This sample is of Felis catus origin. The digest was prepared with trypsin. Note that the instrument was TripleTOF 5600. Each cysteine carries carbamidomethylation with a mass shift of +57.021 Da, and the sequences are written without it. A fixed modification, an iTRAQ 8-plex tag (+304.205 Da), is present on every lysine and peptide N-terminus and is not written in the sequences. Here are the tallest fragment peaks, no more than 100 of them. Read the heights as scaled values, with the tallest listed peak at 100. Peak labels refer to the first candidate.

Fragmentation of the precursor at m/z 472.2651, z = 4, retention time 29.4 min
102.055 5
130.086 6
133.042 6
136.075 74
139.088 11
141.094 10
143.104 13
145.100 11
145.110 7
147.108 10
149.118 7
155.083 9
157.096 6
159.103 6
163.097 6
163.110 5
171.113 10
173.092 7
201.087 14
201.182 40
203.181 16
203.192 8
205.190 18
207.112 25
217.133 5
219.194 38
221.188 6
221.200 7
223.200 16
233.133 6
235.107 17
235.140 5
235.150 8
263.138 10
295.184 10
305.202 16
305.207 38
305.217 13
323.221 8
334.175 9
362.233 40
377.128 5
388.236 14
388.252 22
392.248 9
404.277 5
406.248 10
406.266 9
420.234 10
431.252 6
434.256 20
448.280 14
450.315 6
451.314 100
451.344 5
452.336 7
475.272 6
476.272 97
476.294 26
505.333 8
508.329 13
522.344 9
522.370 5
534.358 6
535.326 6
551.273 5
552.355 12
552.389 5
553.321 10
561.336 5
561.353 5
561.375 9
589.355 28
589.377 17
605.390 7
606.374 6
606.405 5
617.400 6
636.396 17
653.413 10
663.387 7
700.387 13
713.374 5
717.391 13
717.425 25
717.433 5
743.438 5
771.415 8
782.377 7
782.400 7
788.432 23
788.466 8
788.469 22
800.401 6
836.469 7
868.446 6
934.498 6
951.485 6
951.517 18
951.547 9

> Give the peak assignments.
451.314 y1 +K; 636.396 y4 +GGA; 836.469 y6 +AE; 362.233 b1 +G; 476.272 b2 +N; 589.355 b3 +L; 717.425 b4 +Q; 788.466 b5 +A; 951.517 b6 +Y; 505.333 y2-NH3; 700.387 b4-NH3; 771.415 b5-NH3; 934.498 b6-NH3; 448.280 a2; 561.375 a3; 334.175 int. AYV; 102.055 Imm-E; 136.075 Imm-Y

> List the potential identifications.
GNLQAYVAEGGAK
Confidence: 0.99

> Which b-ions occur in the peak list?
b1, b2, b3, b4, b5 and b6.

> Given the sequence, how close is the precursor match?
The computed m/z is 472.2702; the error is therefore -10.9 ppm.